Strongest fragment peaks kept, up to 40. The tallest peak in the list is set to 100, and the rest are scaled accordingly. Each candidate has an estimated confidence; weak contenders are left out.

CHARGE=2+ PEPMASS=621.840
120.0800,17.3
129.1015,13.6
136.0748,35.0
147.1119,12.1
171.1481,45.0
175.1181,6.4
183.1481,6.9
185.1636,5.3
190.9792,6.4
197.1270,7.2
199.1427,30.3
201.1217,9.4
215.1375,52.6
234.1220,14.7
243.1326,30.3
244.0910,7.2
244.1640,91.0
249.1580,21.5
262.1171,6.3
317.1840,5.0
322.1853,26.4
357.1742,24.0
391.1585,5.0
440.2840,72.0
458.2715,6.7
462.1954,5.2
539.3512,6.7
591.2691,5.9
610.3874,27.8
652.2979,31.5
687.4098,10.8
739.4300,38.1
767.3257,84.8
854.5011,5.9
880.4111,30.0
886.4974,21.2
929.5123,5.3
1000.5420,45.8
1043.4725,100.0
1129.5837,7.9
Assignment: IENFEAVPVPK (confidence 0.99)
Elemental formula: C58H91N13O17
Matched intensity: 51%
Bond coverage: 9 of 10
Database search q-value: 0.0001
Observed mass: 1241.665 Da
Residues the ladder does not order: P8-V9
Annotation:
  120.08 Imm-F
  129.10 y(1)-H2O
  147.11 y(1)
  197.13 int. VP
  215.14 a(2)
  234.12 int. NF-CO
  243.13 b(2)
  244.09 int. EN
  244.16 y(2)
  262.12 int. NF
  357.17 b(3)
  391.16 int. ENF
  440.28 y(4)
  462.20 int. NFEA
  539.35 y(5)
  610.39 y(6)
  739.43 y(7)
  886.50 y(8)
  1000.54 y(9)
  1129.58 y(10)

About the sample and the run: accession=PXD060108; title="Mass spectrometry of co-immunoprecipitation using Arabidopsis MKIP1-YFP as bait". Source organism: Arabidopsis thaliana. Conditions of this sample: strain: Col-0; extract: anti-YFP co-immunoprecipitate. The enzyme used for digestion was trypsin. The mass spectrometer was Q Exactive. Processing: isotope clusters collapsed and converted to charge 1; other peaks left as measured.